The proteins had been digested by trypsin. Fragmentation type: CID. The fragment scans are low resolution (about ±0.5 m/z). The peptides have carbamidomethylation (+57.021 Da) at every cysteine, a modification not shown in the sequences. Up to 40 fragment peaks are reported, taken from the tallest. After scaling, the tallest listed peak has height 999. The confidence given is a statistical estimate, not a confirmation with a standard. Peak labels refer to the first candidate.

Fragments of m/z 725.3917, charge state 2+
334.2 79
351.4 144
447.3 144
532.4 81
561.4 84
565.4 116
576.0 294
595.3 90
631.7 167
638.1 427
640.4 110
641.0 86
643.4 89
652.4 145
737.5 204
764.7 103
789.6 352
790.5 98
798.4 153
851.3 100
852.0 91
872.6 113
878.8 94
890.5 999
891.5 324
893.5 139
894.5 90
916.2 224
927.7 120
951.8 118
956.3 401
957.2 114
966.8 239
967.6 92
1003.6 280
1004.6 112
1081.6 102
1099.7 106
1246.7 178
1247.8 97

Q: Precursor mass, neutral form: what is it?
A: In daltons, 1448.769, from (m/z − 1.00728) × 2.

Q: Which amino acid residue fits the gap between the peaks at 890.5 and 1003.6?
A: A residue mass of 113.1, that of leucine or isoleucine (L/I), matches the observed gap of 113.1.

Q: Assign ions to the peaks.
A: 351.4 = y3 +FGK; 565.4 = y5 +TL; 652.4 = y6 +S; 789.6 = y7 +H; 890.5 = y8 +T; 1003.6 = y9 +I; 576.0 = y10 2+ +F; 640.4 = y11 2+ +E; 447.3 = b4; 798.4 = b7 +ITH; 1099.7 = b10 +STL; 1246.7 = b11 +F; 334.2 = y3-NH3; 643.4 = b6-H2O; 1081.6 = b10-H2O; 532.4 = a5; 790.5 = y7 isotope; 891.5 = y8 isotope; 1004.6 = y9 isotope; 1247.8 = b11 isotope

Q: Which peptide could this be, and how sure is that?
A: {"LGEFITHSTLFGK": "99%"}

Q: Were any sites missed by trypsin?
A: None were missed.